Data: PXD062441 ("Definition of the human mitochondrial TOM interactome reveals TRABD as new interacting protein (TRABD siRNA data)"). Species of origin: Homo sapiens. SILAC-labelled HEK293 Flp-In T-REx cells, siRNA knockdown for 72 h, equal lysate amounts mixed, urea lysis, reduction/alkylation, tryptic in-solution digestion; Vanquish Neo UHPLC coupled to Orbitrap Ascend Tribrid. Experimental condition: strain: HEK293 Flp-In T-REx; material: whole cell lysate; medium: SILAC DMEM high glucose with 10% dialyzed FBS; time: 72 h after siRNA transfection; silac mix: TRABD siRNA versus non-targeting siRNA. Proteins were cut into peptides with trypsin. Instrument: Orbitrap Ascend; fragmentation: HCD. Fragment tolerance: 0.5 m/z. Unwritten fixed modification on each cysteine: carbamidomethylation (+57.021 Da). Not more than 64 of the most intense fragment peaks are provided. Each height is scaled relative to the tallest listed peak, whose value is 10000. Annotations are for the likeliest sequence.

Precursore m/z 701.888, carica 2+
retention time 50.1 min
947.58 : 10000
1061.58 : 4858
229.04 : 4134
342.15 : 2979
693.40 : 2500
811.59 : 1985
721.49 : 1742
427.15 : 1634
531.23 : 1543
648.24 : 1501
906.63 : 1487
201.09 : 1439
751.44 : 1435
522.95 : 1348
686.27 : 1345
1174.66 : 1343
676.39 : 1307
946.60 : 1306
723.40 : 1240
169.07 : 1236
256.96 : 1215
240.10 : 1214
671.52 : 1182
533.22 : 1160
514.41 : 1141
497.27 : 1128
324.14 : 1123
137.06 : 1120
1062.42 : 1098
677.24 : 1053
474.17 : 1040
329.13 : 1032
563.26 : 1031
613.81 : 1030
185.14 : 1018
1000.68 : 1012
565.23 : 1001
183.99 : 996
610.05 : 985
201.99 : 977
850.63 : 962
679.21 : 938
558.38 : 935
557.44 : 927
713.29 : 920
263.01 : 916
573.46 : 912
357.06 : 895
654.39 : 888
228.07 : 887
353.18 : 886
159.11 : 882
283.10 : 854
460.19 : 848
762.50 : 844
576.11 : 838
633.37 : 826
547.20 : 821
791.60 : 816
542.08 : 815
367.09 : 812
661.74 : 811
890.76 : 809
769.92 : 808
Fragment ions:
565.23: y4
751.44: y5 +W
850.63: y6 +V
947.58: y7 +P
1061.58: y8 +N
1174.66: y9 +L
229.04: b2 +NN
342.15: b3 +L
137.06: y1-H2O
324.14: b3-H2O
201.09: a2
159.11: imm W
1062.42: y8 M+1
Ranking:
* NNLNPVWR[Label:13C(6)15N(4)]PFK[Label:13C(6)15N(2)] [99%]
PTMs: a heavy SILAC label on R8 and a heavy SILAC label on K11 | Chemical formula: C53[13C]12H97N13[15N]6O15 | Bonds covered: 6 of 10 | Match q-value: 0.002 | Neutral mass: 1401.761 Da | Order not fixed by the main ion series: R8-K11